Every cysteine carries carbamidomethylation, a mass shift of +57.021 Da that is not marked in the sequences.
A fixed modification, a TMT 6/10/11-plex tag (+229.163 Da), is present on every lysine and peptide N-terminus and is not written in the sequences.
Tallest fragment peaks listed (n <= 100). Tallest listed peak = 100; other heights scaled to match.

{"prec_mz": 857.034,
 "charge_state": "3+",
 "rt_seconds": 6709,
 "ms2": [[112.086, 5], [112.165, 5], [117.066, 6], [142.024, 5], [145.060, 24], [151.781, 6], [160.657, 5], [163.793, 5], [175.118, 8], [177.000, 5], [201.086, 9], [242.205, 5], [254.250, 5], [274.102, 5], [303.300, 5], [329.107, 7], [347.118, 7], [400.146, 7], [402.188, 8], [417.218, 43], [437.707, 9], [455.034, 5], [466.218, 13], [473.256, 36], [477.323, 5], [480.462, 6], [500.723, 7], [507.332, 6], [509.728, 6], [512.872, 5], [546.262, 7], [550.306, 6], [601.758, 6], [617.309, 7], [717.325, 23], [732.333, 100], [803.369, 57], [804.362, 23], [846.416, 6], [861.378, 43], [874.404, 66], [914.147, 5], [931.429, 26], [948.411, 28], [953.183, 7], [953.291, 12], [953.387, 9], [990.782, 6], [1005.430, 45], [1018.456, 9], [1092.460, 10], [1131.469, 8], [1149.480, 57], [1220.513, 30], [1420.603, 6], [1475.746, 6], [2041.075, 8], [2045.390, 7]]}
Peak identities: 112.086 -> immonium R-17, 117.066 -> int(SG-28), 145.060 -> int(SG), 175.118 -> y1, 201.086 -> int(AE), 274.102 -> int(ADS), 347.118 -> int(GSSD), 417.218 -> y4, 473.256 -> b3, 546.262 -> y5, 617.309 -> b5, 717.325 -> y7, 732.333 -> b6, 803.369 -> b7, 804.362 -> y8, 846.416 -> a8, 861.378 -> y9, 874.404 -> b8, 931.429 -> b9, 948.411 -> y10, 1005.430 -> y11, 1018.456 -> b10, 1092.460 -> y12, 1131.469 -> y13-18, 1149.480 -> y13, 1220.513 -> b12, 1420.603 -> b14
First choice: GADSGDAAGSSDAEGSGSGSGNEGGQR
Est. probability: 99%
Bond coverage: 18 of 26 | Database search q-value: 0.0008 | Protein's organism: Chlamydomonas reinhardtii | Measured neutral mass: 2568.080 Da | Residues the ladder does not order: G1-D3, S4-G5, S11-D12, A13-E14, G21-N22, G24-Q26

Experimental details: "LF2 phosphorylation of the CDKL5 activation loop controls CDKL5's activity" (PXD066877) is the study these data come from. Sample: Chlamydomonas reinhardtii. The sample: method: TMT 6-plex, Q Exactive Plus. Protein digestion was performed with trypsin. Fragmented using HCD.